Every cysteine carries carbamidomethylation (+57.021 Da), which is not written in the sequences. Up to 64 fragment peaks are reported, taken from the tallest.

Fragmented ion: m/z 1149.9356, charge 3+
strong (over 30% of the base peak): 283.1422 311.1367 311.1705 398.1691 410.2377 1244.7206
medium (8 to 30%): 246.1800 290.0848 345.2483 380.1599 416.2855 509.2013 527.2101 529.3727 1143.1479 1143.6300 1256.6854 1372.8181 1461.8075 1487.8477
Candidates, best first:
1. FYSEPVNVLNGLEVNDAVDKPQEFTIIAVVK (strong)
Calculated mass: 3446.7973 Da
Precursor mass error: -3.6 ppm
Explained intensity: 91%
Bonds covered: 11 of 30
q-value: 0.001
Interpreted peaks: 246.1800 [y2] | 283.1422 [a2] | 311.1367 [b2] | 311.1705 [internal PVN] | 345.2483 [y3] | 380.1599 [b3-H2O] | 398.1691 [b3] | 410.2377 [internal PVNV] | 416.2855 [y4] | 509.2013 [b4-H2O] | 527.2101 [b4] | 529.3727 [y5] | 1244.7206 [y11] | 1256.6854 [y23++] | 1372.8181 [y12] | 1487.8477 [y13]

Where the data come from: Protease used: trypsin. Spectrometer: Q Exactive Plus.